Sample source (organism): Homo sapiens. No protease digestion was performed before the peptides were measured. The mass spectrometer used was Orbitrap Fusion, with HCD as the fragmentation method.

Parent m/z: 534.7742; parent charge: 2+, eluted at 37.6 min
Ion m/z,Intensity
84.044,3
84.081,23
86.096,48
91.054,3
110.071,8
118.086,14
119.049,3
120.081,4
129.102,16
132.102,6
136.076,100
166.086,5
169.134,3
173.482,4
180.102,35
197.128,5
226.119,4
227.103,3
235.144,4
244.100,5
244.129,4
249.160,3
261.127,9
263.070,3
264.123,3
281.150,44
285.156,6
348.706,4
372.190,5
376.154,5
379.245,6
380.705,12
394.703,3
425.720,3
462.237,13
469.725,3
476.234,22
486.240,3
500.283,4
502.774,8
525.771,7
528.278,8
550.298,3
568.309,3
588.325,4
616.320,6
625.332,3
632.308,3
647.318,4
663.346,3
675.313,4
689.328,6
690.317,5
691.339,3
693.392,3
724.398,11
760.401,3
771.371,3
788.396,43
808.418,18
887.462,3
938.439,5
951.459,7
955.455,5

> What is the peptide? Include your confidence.
LM[Oxidation]DKQGVYV
Certainty: 99%

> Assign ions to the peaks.
84.044 = Imm-Q-NH3, 84.081 = Imm-K-NH3, 86.096 = Imm-L/I, 118.086 = y1, 136.076 = Imm-Y, 197.128 = b2-CH4SO, 244.129 = int(DK), 261.127 = b2, 263.070 = int(M[Oxidation]D), 281.150 = y2, 285.156 = int(QGV), 372.190 = int(DKQ), 376.154 = b3, 394.703 = b7^2, 476.234 = b8^2, 486.240 = b4-H2O, 502.774 = parent-CH4SO^2, 525.771 = parent-H2O^2, 568.309 = b5-CH4SO, 625.332 = b6-CH4SO, 632.308 = b5, 689.328 = b6, 693.392 = y6, 724.398 = b7-CH4SO, 760.401 = a7, 771.371 = b7-NH3, 788.396 = b7, 808.418 = y7, 887.462 = b8-CH4SO, 951.459 = b8, 955.455 = y8